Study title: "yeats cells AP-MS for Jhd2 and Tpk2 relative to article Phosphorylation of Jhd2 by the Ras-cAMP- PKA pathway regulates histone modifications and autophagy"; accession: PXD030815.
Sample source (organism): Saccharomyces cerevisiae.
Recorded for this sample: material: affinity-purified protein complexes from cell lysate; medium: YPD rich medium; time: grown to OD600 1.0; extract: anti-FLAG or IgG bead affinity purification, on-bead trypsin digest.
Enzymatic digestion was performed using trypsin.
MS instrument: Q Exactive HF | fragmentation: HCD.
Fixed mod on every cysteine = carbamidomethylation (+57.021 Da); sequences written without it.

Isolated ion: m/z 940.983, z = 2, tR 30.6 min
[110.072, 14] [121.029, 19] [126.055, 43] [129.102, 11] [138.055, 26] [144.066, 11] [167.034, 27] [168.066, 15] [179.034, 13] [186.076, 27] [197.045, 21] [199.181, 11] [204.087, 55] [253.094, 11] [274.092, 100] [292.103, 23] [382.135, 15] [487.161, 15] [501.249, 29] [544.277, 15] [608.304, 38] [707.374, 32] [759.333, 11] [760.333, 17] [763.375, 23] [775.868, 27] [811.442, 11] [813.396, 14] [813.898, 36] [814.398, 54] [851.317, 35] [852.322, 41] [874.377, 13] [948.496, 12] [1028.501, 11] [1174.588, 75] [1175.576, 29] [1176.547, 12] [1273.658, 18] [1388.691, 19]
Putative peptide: IIEHDVPEHFFGELAK 0.90
PTMs: none | Bond coverage: 7 of 15 | From protein: Elongation factor 3A (YEF3, P16521) | Position in protein: 41-56 | Measured neutral mass: 1879.951 Da | Order taken from the database: I1-E3, P7-E8, F10-E13, L14-K16
Assignments: 811.442 y7; 948.496 y8; 1174.588 y10; 1273.658 y11; 1388.691 y12; 763.375 y13^2+; 608.304 b5; 707.374 b6; 775.868 b13^2+; 129.102 y1-H2O; 199.181 a2; 382.135 internal-EHD; 110.072 immonium H